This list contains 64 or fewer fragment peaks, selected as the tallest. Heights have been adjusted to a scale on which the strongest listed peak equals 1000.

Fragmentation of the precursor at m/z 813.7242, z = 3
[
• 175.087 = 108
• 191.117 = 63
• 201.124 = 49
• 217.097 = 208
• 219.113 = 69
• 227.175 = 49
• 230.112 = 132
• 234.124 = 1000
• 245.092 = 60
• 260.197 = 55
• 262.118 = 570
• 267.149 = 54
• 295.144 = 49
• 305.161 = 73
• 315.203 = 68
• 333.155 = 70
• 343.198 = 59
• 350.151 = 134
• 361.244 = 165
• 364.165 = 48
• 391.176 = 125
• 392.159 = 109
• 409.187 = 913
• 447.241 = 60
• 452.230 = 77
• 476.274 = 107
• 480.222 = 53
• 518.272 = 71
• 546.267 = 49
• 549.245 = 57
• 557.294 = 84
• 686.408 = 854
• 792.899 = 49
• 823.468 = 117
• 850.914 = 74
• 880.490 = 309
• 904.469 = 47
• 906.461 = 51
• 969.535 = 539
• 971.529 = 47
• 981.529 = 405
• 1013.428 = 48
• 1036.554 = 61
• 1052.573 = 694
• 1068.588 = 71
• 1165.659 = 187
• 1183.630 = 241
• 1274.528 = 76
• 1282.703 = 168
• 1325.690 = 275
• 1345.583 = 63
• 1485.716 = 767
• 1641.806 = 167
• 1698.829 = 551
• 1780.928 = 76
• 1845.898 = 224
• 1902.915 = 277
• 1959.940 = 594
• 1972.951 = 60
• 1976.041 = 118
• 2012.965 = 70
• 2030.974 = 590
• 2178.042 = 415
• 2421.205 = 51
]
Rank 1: NFFAGGFGGVC[+57.0215]C[+57.0215]IATGHPLDTIK [high, 99%]
Mods: carbamidomethylation on C11 and carbamidomethylation on C12 | Formula: C109H163N29O31S2 | Theoretical neutral mass: 2438.1511 Da | Matched intensity: 79% | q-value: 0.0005 | Protein: Mitochondrial carnitine/acylcarnitine carrier protein (NEMVEDRAFT_v1g242628, A7S3K4) | Organism: Nematostella vectensis | Observed mass: 2438.151 Da | Stretches of unproven order: N1-F2, P18-L19, I22-K23
Matched peaks:
260.197 y2
361.244 y3
476.274 y4
686.408 y6
823.468 y7
880.490 y8
981.529 y9
1052.573 y10
1165.659 y11
1325.690 y12
1485.716 y13
792.899 y14++
1641.806 y15
1698.829 y16
1845.898 y17
1902.915 y18
1959.940 y19
2030.974 y20
2178.042 y21
262.118 b2
409.187 b3
480.222 b4
518.272 y10-NH3++
2012.965 y20-H2O
245.092 b2-NH3
391.176 b3-H2O
392.159 b3-NH3
234.124 a2
452.230 a4
191.117 int(FA-CO)
219.113 int(FA)
230.112 int(ATG)
267.149 int(FF-CO)
295.144 int(FF)
333.155 int(FAGG)
343.198 int(IATG)

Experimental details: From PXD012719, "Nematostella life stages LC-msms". This sample is of Nematostella vectensis origin. Proteins were subjected to digestion with trypsin. MS used: Q Exactive. Peaks come from MaxQuant's processed lists, in which most multiply charged fragments are given as 1+.